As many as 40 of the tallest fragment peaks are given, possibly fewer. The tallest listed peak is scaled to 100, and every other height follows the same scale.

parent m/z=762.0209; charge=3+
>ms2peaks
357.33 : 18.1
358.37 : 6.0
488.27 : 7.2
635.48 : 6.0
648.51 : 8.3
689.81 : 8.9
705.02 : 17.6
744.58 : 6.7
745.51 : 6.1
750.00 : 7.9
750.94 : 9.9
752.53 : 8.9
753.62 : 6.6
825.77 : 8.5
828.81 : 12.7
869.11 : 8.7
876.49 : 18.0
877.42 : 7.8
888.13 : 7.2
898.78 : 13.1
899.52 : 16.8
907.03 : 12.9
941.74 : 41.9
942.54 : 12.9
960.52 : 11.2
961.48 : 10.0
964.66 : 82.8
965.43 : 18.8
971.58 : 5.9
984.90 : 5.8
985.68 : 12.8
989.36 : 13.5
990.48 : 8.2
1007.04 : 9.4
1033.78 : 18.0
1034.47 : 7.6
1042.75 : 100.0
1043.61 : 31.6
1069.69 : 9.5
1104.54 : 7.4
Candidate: AEAAEYQIIDGYDENNMPIK [very strong]
Modifications: none
Intensity explained: 60%
Bonds covered: 11 of 19
Order not shown by the fragments: A1-E2, A4-E5, Q7-I8, G11-Y12, D13-N16, P18-I19
What each peak is: y3 357.33; y4 488.27; y8 960.52; y11++ 648.51; y12++ 705.02; y14++ 825.77; y15++ 907.03; y17++ 1007.04; y18++ 1042.75; b6 635.48; b8 876.49; b9 989.36; b10 1104.54; b17++ 964.66; b19++ 1069.69; y13-H2O++ 752.53; y18-H2O++ 1033.78; y3 isotope 358.37; b8 isotope 877.42; b9 isotope 990.48

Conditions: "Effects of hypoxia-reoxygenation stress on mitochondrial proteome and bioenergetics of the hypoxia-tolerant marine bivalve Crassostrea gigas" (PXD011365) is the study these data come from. Material from Magallana gigas was analysed. Experimental condition: material: gill mitochondria; extract: phosphoprotein-enriched mitochondrial proteins. Digestion protease: trypsin. Fragments were measured at unit resolution, so match them within 0.5 m/z.